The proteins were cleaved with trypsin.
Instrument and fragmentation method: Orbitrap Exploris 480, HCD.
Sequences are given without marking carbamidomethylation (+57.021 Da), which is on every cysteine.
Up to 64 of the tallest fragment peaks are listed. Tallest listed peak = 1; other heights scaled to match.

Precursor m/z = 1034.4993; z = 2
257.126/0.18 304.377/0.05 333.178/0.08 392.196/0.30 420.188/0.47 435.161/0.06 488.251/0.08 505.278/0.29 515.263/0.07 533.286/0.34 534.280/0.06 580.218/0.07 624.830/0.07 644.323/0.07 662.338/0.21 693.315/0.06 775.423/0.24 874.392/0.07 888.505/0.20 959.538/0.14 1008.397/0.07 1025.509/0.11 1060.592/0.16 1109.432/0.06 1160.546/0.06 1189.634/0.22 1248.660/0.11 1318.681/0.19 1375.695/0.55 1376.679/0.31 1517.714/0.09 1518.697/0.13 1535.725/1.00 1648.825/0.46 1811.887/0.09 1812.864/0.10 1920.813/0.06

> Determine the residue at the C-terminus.
K, that is, lysine.

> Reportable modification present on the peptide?
The answer is no.

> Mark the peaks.
333.18 -> y3 | 533.29 -> y5 | 662.34 -> y6 | 775.42 -> y7 | 888.51 -> y8 | 959.54 -> y9 | 1060.59 -> y10 | 1189.63 -> y11 | 1318.68 -> y12 | 1375.70 -> y13 | 1648.83 -> y15 | 1811.89 -> y16 | 257.13 -> b4 | 420.19 -> b5 | 693.32 -> b7 | 1008.40 -> b10 | 1535.73 -> b15 | 644.32 -> y6-18 | 1518.70 -> y14-17 | 515.26 -> b6-18 | 1517.71 -> b15-18 | 392.20 -> a5 | 1025.51 -> precursor-18(2+)

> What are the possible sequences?
GAGAYICGEETALLESLEGK
ID confidence: high
Next best: none